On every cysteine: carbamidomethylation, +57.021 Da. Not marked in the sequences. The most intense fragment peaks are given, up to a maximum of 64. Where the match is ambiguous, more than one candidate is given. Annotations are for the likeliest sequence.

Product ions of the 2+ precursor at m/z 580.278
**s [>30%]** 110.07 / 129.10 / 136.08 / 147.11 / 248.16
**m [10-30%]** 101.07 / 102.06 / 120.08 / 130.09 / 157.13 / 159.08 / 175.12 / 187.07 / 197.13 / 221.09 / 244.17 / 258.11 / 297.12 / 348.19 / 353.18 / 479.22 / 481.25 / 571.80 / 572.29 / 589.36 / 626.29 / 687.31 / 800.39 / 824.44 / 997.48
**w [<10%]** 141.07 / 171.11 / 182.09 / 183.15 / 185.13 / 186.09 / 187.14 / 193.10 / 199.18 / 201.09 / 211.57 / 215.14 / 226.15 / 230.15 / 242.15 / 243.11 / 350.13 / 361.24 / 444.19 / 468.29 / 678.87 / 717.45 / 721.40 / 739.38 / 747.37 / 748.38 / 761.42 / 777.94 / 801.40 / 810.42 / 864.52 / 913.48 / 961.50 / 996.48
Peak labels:
ion	m/z
y1	147.11
y3	348.19
y4	479.22
y5	626.29
y6	739.38
y7	810.42
y9	996.48
b2	221.09
b3	350.13
y1-H2O	129.10
y1-NH3	130.09
a2	193.10
internal-GEA	258.11
E immonium	102.06
F immonium	120.08
Y immonium	136.08
y9 13C	997.48
What it could be:
* YGEALFMNSK - 0.99
Formula: C52H78N12O16S; Bond coverage: 8 of 9; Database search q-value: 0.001; Residues the ladder does not order: N8-S9

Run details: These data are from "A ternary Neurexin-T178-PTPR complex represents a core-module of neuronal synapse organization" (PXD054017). The study's record names Mus musculus and Rattus norvegicus. Enzyme: trypsin. Method used for fragmentation: HCD.